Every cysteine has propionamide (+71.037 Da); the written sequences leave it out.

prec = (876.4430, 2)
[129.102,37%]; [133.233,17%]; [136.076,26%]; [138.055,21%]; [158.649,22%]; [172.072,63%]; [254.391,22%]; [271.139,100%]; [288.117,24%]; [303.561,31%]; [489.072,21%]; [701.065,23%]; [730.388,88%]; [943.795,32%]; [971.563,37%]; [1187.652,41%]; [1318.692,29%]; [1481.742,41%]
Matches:
* NGVYMTDIKPQGVAMK: probable
Modifications: none | Calculated monoisotopic mass: 1750.8746 Da | Precursor error: -1.8 ppm | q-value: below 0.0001 | Protein match: Na(+)/H(+) exchange regulatory cofactor NHE-RF3 (PDZK1, Q3T0X8) | Precursor neutral mass: 1750.871 Da
Peaks accounted for: 129.102 is y1-H2O, 136.076 is Y immonium, 172.072 is b2, 271.139 is b3, 730.388 is y7, 971.563 is y9, 1187.652 is y11, 1318.692 is y12, 1481.742 is y13

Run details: Source species: Bos taurus. Sample conditions: strain: German Holstein; material: kidney cortex and medulla; medium: total mixed ration, 15% crude protein. The protein sample was treated with trypsin for digestion. Measured on Q Exactive HF.